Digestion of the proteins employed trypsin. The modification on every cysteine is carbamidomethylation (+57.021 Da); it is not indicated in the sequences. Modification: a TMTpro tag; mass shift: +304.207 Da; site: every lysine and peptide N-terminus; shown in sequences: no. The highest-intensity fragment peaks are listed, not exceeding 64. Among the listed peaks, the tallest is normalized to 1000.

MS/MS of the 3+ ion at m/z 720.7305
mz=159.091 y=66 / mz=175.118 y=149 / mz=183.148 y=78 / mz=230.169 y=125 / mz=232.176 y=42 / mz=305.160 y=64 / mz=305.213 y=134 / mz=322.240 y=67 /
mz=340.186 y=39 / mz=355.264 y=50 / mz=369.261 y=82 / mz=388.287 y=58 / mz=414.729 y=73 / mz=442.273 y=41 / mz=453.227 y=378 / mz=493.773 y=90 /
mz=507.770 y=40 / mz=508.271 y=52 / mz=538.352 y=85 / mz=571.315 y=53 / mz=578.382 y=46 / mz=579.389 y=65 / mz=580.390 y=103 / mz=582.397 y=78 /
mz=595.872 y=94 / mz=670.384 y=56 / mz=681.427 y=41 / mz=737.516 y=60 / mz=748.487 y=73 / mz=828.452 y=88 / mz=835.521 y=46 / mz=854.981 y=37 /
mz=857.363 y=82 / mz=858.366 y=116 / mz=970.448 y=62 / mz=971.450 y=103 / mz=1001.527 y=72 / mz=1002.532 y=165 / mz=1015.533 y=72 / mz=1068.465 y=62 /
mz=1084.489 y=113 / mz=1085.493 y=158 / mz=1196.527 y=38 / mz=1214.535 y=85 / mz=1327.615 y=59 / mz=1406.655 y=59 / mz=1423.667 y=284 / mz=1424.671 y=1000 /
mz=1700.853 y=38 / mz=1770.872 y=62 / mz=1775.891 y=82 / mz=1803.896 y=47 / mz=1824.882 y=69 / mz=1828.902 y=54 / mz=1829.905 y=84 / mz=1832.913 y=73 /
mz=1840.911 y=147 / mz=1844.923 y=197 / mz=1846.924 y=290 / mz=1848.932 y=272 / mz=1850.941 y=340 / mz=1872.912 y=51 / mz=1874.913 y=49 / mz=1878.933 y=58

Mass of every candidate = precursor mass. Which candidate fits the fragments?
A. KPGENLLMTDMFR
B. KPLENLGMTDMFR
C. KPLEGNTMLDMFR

B, peptide KPLENLGMTDMFR. Totals of matched b and y ions: 5 for A, 9 for B and 6 for C.

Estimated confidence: 99%
Fragment matches:
453.227 → y3
1423.667 → y12
175.118 → y1
305.213 → cleaved tag
1084.489 → y9
595.872 → b5++
369.261 → b1++
857.363 → y7
305.160 → y2-NH3
970.448 → y8
737.516 → b1
340.186 → int(PLE)